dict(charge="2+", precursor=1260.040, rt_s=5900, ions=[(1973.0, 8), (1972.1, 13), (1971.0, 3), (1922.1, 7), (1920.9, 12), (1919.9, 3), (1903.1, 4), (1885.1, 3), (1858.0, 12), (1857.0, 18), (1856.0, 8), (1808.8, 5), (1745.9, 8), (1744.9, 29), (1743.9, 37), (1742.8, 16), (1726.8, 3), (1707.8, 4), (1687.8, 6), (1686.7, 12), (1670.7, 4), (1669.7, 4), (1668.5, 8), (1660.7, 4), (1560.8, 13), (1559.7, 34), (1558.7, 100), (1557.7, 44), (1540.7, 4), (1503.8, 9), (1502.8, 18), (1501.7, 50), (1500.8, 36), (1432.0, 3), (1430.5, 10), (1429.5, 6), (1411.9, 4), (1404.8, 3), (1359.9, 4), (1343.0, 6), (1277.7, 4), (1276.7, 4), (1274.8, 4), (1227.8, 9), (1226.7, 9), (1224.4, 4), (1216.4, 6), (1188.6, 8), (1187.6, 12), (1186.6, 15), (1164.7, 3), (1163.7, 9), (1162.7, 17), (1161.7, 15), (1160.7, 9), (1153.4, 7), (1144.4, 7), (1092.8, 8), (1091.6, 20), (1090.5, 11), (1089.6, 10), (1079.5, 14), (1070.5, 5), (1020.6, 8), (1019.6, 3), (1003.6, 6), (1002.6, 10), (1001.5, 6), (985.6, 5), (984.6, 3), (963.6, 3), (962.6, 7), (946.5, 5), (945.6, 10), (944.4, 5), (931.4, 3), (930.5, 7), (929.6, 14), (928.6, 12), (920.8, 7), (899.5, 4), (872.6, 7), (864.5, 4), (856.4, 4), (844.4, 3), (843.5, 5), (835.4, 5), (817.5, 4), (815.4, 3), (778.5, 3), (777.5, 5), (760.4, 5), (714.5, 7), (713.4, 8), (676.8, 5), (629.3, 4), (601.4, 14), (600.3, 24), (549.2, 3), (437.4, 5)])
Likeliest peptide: TNFWDLGQGPC(cam)GPC(cam)SEIYFDR (prob. 99%)
Monoisotopic mass: 2518.0682 Da; Explained intensity: 30%; Bonds covered: 13 of 20; Protein: Alanine--tRNA ligase (alaS, Q601M2); Location: 155-175; Protein's organism: Mesomycoplasma hyopneumoniae; Measured neutral mass: 2518.065 Da
Labelled peaks:
- 437.4: y3
- 549.2: b4
- 600.3: y4
- 713.4: y5
- 760.4: b6-NH3
- 777.5: b6
- 778.5: b6 M+1
- 817.5: b7-NH3
- 843.5: y14++
- 928.6: y16++
- 929.6: y7
- 930.5: y7 M+1
- 945.6: b8-NH3
- 946.5: b8-NH3 M+1
- 962.6: b8
- 963.6: b8 M+1
- 1001.5: b9-H2O
- 1002.6: b9-NH3
- 1003.6: b9-NH3 M+1
- 1019.6: b9
- 1089.6: y8
- 1186.6: y9
- 1187.6: y9 M+1
- 1276.7: b11
- 1277.7: b11 M+1
- 1500.8: y12
- 1540.7: y13-NH3
- 1557.7: y13
- 1660.7: b15-NH3
- 1742.8: y15
- 1856.0: y16
- 1919.9: b17
- 1971.0: y17

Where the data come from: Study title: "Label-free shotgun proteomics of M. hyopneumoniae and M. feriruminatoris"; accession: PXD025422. Species in the dataset: Mesomycoplasma hyopneumoniae 232 and Mycoplasma feriruminatoris. Sample details: strain: 232; material: cells; medium: Hayflick medium without glucose with 0.5% sodium pyruvate; time: 48 h growth. The digestion used trypsin. The fragmentation method was CID, and the measurements were made on LTQ Orbitrap Velos. Expect fragment mass errors of up to 0.5 m/z.